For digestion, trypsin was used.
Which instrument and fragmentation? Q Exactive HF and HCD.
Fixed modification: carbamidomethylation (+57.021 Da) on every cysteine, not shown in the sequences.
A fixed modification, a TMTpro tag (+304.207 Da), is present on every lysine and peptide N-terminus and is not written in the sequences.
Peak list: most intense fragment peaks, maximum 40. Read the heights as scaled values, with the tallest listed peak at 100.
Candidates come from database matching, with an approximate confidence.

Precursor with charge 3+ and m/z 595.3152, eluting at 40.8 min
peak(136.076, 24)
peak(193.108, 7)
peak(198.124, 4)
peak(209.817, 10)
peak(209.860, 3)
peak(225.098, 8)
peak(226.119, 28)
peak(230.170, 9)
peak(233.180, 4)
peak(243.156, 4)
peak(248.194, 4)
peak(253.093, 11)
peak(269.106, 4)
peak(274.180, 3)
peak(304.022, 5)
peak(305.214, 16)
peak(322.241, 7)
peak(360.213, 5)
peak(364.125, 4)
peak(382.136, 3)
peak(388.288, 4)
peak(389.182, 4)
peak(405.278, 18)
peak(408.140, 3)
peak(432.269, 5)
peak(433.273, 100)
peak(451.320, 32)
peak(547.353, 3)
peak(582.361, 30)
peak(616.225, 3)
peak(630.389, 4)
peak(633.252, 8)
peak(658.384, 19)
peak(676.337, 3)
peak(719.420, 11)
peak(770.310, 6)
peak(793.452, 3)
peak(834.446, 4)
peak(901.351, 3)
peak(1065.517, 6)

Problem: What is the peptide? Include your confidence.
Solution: QPQYEDHMK
Posterior probability: 99%

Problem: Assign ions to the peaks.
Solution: immonium Y = 136.076 | internal PQ-CO = 198.124 | internal DH-CO = 225.098 | internal PQ = 226.119 | internal DH = 253.093 | internal HM = 269.106 | whole tag = 305.214 | y3++ = 360.213 | internal EDH-H2O = 364.125 | internal EDH = 382.136 | internal PQY = 389.182 | a1+ = 405.278 | internal YED = 408.140 | b1+ = 433.273 | y1+ = 451.320 | y2+ = 582.361 | a3+ = 630.389 | internal PQYED = 633.252 | b3+ = 658.384 | y8++ = 676.337 | y3+ = 719.420 | internal PQYEDH = 770.310 | y4+ = 834.446 | b6+ = 1065.517

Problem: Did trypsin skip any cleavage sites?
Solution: No, none.

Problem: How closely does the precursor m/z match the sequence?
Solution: Referenced to the computed m/z of 595.3146, the error is +1.0 ppm.

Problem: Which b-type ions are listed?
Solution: b1, b3 and b6.

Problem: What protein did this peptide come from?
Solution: Cytochrome P450 2A1 (Cyp2a1, P11711), residues 338 to 346; the same sequence is also encoded elsewhere (other genes: 1).